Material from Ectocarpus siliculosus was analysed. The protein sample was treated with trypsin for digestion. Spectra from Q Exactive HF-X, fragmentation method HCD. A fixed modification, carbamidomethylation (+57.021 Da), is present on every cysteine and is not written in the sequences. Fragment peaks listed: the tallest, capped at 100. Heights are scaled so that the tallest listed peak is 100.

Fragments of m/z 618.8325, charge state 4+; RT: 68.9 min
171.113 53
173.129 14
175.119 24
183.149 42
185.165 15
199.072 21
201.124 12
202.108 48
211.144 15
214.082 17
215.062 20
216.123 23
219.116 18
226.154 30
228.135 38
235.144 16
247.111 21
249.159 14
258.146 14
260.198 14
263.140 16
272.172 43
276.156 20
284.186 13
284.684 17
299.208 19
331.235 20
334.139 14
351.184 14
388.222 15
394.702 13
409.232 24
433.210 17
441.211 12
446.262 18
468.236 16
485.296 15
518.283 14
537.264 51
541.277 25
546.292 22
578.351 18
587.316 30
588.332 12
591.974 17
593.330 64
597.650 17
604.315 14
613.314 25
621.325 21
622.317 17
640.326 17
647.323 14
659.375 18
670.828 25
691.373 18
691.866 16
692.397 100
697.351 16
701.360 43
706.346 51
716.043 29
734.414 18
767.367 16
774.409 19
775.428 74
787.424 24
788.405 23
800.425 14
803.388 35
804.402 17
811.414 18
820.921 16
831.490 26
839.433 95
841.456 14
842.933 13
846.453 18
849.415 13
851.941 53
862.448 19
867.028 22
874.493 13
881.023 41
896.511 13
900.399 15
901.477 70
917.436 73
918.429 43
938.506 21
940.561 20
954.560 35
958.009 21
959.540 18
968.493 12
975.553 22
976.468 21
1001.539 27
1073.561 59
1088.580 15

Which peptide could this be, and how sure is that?
#1 GLGVGSSLVEEDKLELAKELEEK, 99%

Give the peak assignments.
mz,ion
276.16,y(2)+
518.28,y(4)+
647.32,y(5)+
775.43,y(6)+
846.45,y(7)+
959.54,y(8)+
1088.58,y(9)+
787.42,y(13)++
851.94,y(14)++
901.48,y(15)++
958.01,y(16)++
1001.54,y(17)++
1073.56,y(19)++
716.04,y(19)+++
171.11,b(2)+
228.14,b(3)+
258.15,y(2)-H2O+
842.93,y(14)-H2O++

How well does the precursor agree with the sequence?
The theoretical value, m/z 618.8324, yields a relative error of +0.1 ppm.

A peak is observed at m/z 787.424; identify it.
You are looking at y(13)++ at m/z 787.424, which corresponds to the last 13 residues (EDKLELAKELEEK), charge 2+.

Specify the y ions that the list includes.
y2, y4, y5, y6, y7, y8, y9, y13, y14, y15, y16, y17 and y19.